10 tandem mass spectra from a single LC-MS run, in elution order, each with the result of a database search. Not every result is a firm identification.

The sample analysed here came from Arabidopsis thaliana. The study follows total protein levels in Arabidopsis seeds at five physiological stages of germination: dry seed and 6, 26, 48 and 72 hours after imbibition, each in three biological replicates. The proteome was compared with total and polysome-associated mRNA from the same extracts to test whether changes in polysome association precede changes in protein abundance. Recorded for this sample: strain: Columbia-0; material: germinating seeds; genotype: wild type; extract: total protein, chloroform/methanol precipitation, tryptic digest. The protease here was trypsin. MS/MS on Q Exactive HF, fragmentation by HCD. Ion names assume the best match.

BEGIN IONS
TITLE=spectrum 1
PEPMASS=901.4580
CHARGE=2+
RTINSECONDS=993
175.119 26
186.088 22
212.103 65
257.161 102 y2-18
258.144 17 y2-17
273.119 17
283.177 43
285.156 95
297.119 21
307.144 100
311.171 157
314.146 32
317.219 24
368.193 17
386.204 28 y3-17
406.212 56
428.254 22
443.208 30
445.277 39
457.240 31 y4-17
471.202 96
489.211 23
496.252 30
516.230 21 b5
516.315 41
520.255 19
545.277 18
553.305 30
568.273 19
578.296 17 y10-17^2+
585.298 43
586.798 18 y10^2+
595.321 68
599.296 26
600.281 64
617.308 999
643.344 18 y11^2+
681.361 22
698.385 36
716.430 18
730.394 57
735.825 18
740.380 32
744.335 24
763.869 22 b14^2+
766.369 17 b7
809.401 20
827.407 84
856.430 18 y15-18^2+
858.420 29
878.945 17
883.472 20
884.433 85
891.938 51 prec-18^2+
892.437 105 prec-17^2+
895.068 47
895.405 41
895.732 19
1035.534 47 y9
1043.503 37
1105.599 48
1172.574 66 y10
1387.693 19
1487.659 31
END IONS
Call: ASLEDIHGYRANAQQK picked at isotope +1 (confidence 80%); something unlisted (confidence 20%)

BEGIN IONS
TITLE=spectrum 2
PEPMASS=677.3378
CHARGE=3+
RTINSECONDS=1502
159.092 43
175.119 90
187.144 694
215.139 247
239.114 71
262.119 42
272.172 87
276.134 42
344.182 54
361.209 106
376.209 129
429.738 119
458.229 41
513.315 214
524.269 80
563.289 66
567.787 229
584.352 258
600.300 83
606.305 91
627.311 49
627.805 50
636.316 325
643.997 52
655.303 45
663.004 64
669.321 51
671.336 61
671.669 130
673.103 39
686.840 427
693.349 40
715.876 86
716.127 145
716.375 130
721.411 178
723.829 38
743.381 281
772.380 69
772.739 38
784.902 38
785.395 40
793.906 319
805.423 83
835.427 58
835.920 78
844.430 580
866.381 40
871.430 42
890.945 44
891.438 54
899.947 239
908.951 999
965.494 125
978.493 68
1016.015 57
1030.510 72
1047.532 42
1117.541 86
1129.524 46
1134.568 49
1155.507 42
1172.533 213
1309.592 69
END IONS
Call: not identified

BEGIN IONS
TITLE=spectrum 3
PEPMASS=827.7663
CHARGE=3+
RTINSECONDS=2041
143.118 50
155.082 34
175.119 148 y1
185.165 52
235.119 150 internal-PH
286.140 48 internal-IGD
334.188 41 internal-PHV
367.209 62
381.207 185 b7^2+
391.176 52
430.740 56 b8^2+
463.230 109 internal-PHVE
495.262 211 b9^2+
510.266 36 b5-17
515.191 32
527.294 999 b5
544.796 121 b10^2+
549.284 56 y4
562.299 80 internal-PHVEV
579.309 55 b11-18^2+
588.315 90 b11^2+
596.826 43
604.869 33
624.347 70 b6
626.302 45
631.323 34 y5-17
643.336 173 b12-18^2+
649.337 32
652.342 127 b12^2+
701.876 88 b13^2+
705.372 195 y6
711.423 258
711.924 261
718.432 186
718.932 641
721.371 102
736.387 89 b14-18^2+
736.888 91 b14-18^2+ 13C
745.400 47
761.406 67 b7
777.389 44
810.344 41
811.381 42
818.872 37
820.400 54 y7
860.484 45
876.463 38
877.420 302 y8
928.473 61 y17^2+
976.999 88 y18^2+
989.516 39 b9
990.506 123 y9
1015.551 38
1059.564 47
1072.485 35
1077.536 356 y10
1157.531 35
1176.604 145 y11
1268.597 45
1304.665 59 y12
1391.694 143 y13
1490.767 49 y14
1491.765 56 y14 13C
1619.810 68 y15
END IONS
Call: RLAADPHVEVSQVSIGDGVTLC[+57.0215]R picked at isotope +2 (confidence 99%)
Monoisotopic mass: 2478.2649 Da; Explained intensity: 67%; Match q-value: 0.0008; Residues whose order the peaks leave open: R1-D5, G18-V19, T20-C22

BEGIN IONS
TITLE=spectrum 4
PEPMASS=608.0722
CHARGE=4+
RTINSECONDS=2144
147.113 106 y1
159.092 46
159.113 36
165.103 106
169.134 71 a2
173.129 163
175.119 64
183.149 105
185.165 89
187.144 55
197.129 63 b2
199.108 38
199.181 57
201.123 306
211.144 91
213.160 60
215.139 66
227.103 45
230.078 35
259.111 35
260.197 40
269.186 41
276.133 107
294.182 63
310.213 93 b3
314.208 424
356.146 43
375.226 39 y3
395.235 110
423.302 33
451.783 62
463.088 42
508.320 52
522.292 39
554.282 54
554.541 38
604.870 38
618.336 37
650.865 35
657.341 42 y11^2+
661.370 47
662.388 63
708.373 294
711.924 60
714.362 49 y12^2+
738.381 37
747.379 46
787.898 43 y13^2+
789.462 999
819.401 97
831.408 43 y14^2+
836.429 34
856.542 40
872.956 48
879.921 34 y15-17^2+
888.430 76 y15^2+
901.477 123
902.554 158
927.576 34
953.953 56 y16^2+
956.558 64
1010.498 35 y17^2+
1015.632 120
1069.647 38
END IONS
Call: VPLVLMNSFNTHDDTQKIVEK picked at isotope +1 (confidence 90%)
Monoisotopic mass: 2427.2468 Da; Explained intensity: 13%; Residues whose order the peaks leave open: V1-P2, T11-I18, V19-E20

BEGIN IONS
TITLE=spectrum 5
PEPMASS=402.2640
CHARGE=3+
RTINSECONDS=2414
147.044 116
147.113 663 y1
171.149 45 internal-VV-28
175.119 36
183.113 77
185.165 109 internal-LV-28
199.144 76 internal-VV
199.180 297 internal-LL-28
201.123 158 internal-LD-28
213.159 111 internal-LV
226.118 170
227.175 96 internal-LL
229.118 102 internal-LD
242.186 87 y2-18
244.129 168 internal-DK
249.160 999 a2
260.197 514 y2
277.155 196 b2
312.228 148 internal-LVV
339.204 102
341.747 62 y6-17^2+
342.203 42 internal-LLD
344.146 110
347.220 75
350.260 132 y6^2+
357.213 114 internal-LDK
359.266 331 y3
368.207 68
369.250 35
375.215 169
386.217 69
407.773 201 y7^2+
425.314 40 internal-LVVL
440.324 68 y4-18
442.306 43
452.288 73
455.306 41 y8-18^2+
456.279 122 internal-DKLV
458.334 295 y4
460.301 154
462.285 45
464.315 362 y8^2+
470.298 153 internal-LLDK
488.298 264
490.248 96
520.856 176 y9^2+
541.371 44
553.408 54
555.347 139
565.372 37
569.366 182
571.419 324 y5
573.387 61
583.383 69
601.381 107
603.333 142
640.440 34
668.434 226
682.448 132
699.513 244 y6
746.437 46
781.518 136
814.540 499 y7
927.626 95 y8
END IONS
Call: YLLDKLVVLK picked at isotope +1 (confidence 99%)
Monoisotopic mass: 1202.7638 Da; Explained intensity: 69%; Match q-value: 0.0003; Residues whose order the peaks leave open: none

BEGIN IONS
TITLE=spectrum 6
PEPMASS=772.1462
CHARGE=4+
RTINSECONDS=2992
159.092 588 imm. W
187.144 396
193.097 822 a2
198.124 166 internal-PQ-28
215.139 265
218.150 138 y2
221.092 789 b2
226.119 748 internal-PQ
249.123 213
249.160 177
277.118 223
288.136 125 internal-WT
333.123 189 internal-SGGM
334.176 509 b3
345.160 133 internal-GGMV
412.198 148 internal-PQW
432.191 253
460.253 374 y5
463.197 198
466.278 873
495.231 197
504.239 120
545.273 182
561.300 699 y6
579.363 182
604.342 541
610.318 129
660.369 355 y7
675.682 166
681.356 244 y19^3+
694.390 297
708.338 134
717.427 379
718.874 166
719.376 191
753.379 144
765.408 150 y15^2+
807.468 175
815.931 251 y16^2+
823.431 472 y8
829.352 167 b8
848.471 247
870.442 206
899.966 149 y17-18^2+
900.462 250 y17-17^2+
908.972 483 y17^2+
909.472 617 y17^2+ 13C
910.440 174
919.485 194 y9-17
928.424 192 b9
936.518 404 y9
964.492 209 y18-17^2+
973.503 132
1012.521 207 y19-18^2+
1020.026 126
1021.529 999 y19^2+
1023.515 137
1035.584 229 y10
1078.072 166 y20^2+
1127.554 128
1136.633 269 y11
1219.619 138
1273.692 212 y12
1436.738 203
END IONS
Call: GYLYSGGMVLPQWTANAHTVLYVTGGQAK picked at isotope +3 (confidence 99%)
Monoisotopic mass: 3081.5382 Da; Explained intensity: 62%; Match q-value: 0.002; Residues whose order the peaks leave open: G1-Y2, Y4-M8, P11-Q12, A15-A17, G25-Q27, A28-K29

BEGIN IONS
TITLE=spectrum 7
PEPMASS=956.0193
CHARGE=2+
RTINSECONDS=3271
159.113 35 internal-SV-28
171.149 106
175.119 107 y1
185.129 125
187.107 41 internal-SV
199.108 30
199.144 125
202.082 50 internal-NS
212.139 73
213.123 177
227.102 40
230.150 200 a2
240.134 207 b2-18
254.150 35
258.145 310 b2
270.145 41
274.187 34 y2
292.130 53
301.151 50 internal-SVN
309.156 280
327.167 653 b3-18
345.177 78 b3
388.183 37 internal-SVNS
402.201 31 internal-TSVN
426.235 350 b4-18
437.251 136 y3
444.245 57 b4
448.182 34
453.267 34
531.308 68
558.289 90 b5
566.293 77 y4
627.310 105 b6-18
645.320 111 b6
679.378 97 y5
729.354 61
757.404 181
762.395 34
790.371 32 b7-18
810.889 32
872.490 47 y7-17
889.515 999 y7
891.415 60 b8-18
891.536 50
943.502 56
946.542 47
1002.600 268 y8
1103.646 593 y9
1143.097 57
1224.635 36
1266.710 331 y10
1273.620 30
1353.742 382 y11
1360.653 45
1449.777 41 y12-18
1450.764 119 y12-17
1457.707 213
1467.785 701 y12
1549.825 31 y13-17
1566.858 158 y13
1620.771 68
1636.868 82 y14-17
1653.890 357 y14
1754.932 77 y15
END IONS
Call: [+57.0215]-VTSVNSYTLPILEYVR (confidence 90%)
Monoisotopic mass: 1910.0149 Da; Explained intensity: 77%; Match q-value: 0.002; Residues whose order the peaks leave open: P10-I11

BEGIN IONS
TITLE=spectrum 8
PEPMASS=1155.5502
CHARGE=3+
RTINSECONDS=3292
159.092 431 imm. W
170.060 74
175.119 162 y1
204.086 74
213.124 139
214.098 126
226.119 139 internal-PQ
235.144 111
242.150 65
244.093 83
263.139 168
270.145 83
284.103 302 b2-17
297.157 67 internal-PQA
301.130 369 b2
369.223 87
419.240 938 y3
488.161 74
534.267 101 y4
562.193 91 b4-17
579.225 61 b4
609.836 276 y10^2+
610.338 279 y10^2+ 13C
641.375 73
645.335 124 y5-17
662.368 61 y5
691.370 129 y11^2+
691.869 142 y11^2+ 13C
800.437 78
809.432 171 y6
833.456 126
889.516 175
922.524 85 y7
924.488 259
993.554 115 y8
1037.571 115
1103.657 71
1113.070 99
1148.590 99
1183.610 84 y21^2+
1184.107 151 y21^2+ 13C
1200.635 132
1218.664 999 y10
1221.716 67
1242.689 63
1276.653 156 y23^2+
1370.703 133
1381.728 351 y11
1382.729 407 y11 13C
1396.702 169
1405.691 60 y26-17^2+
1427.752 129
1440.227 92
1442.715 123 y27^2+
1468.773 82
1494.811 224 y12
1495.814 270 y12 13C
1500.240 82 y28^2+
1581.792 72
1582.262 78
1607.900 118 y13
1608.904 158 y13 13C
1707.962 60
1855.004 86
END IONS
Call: WNYDGSSTGQ[+0.9840]AAGEDSEVILYPQAIFKDPFR picked at isotope +2 (confidence 85%); something unlisted (confidence 15%)
Monoisotopic mass: 3461.6052 Da; Explained intensity: 68%; Residues whose order the peaks leave open: W1-N2, G5-T8, G9-Q10, A11-V18, P22-Q23, P29-F30

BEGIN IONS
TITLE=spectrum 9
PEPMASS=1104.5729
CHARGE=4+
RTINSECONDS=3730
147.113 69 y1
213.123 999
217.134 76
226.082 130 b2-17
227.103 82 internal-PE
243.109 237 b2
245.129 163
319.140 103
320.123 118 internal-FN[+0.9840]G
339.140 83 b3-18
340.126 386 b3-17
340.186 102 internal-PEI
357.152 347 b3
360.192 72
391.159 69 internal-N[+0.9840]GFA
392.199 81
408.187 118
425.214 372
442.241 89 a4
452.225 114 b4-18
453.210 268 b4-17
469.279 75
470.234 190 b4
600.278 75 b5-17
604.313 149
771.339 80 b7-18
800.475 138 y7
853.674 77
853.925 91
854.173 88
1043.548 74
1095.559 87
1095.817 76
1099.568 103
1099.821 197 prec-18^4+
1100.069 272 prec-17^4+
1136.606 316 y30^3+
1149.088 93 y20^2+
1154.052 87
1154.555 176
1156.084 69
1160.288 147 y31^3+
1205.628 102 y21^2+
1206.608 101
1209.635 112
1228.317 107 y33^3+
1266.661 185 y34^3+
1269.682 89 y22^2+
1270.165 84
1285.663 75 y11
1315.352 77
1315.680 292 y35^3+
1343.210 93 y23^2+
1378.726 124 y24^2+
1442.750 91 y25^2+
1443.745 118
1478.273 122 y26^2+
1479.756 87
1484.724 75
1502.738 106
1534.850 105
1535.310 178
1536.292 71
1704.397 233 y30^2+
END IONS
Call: QNNIFN[+0.9840]GFAPEILAQAFKINVETAQQLQNQQDNRGNIVK picked at isotope +1 (confidence 70%); QNNIFNGFAPEILAQAFKINVETAQQLQNQQDNRGNIVK picked at isotope +2 (confidence 15%)

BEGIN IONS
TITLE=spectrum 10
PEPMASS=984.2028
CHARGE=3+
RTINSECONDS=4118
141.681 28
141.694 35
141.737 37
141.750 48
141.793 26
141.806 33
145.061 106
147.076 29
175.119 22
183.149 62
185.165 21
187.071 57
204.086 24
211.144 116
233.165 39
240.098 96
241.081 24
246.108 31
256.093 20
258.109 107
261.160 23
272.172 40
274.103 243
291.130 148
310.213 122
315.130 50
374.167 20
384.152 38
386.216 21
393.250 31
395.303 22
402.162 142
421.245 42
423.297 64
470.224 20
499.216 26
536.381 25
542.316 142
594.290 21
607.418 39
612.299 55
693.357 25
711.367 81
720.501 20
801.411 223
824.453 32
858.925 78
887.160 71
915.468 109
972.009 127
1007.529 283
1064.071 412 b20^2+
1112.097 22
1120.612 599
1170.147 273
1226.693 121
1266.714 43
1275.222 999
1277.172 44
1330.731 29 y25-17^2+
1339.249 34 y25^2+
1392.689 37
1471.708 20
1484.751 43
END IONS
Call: SWVPPQPPPVAMAEAVEAIRRPKPQAK (confidence 30%); something unlisted (confidence 70%)